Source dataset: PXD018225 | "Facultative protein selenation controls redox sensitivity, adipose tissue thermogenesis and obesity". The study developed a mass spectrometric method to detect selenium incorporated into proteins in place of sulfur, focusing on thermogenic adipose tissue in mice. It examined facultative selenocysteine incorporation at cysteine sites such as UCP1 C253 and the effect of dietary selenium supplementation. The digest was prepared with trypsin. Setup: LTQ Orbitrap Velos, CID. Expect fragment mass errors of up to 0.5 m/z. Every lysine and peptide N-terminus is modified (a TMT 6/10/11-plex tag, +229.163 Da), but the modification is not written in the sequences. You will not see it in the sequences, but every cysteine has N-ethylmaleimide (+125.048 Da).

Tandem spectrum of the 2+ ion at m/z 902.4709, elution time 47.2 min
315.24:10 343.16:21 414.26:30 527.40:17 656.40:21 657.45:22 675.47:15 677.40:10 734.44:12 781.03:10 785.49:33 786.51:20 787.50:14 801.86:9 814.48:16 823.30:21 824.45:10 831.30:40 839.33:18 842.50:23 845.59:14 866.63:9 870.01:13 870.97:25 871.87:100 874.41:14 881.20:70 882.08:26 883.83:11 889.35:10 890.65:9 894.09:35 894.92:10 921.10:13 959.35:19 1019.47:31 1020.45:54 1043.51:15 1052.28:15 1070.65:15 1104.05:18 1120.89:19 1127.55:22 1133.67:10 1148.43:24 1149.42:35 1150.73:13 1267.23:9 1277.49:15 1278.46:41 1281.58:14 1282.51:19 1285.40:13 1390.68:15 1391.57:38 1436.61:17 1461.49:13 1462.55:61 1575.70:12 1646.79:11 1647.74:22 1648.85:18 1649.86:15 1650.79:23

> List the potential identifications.
LALEEGCGPGPGPPR (secure)

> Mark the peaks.
a1+ = 315.24 | b1+ = 343.16 | b2+ = 414.26 | b3+ = 527.40 | b4+ = 656.40 | y7+ = 677.40 | y8+ = 734.44 | b5+ = 785.49 | b5+ iso1 = 786.51 | a6+ = 814.48 | b6+ = 842.50 | y10+ = 1019.47 | b7+ = 1070.65 | b8+ = 1127.55 | y11+ = 1148.43 | y12+ = 1277.49 | b10+ = 1281.58 | y13+ = 1390.68

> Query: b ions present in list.
b1, b2, b3, b4, b5, b6, b7, b8 and b10.

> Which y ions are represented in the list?
y7, y8, y10, y11, y12 and y13.

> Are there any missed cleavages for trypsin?
Zero missed sites.